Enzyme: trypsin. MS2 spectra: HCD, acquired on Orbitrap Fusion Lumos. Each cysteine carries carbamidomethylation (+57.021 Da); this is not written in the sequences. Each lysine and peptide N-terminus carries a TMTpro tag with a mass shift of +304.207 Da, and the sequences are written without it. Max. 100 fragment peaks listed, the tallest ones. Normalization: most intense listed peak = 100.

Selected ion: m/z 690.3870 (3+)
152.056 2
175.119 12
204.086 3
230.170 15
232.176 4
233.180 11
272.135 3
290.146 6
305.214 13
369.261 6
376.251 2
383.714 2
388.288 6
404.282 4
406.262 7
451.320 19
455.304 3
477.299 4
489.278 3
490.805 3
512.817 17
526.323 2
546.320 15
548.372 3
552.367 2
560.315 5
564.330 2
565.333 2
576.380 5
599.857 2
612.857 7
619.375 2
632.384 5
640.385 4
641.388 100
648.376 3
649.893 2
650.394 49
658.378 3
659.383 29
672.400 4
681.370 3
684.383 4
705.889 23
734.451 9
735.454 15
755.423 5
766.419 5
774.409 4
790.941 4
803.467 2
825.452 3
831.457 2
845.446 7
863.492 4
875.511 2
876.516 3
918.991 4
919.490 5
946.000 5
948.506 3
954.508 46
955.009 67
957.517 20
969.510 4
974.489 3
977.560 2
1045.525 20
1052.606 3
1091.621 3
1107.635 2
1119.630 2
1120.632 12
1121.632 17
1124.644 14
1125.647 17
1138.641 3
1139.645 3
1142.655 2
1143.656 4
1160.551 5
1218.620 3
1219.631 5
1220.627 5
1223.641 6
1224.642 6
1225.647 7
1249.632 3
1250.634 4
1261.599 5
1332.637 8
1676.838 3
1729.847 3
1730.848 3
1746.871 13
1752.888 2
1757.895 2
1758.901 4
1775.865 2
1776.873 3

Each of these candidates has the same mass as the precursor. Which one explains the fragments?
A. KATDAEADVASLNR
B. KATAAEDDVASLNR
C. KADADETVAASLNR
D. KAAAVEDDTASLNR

Best fit: A
In terms of matched b and y ions, the counts are 19 for A, 14 for B, 9 for C and 8 for D.

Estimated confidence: confident
Peak annotations: 659.38 -> y_6, 705.89 -> b_8²⁺, 1045.53 -> y_10, 512.82 -> b_4²⁺, 305.21 -> whole tag, 175.12 -> y_1, 1332.64 -> y_13, 845.45 -> y_8, 612.86 -> b_6²⁺, 369.26 -> b_1²⁺, 560.32 -> y_5, 755.42 -> b_9²⁺, 1261.60 -> y_12, 1160.55 -> y_11, 790.94 -> b_10²⁺, 774.41 -> y_7, 684.38 -> parent-H2O³⁺, 648.38 -> b_7²⁺, 455.30 -> b_3²⁺, 272.14 -> y_2-NH3, 489.28 -> y_4, 974.49 -> y_9, 825.45 -> b_11-H2O²⁺